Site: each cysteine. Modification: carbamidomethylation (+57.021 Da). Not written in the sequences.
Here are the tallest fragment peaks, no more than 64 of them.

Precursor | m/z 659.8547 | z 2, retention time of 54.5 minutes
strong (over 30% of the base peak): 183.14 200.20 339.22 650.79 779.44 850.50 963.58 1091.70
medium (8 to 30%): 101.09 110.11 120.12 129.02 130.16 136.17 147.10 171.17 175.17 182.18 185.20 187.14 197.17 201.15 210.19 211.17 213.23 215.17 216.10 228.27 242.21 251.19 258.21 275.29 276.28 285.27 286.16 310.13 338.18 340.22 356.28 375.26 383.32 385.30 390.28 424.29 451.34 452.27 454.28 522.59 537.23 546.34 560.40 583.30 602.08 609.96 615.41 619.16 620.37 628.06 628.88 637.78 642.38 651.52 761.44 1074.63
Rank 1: QVQLAPVEGSYK 0.99
Modified residues: none
Chemical formula: C59H95N15O19
Calculated monoisotopic mass: 1317.6929 Da
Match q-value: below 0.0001
From protein: Receptor-recognising protein Gp38 domain-containing protein (SPN3US_0155, G5DEP8)
Position in protein: 279-290
Residues whose order the peaks leave open: Q1-V2, P6-V7, G9-S10
Fragment assignments:
779.44 y7+
339.22 b3-NH3+
850.50 y8+
200.20 a2+
650.79 precursor-H2O++
963.58 y9+
1091.70 y10+
228.27 b2+
147.10 y1+
136.17 immonium Y
210.19 b2-H2O+
583.30 y5+
1074.63 y10-NH3+
338.18 b3-H2O+
452.27 b4-NH3+
451.34 b4-H2O+
454.28 y4+
390.28 y7++
356.28 b3+
101.09 a1+
620.37 b6-NH3+
546.34 y10++
310.13 y2+
761.44 y7-H2O+

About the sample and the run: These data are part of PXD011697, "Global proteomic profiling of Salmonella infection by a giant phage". The sample was obtained from Salmonella phage SPN3US. Conditions of this sample: material: cells; medium: M9CA medium with glucose. Digest: trypsin. Run on Orbitrap Fusion Lumos. Fragments were measured at unit resolution, so match them within 0.5 m/z.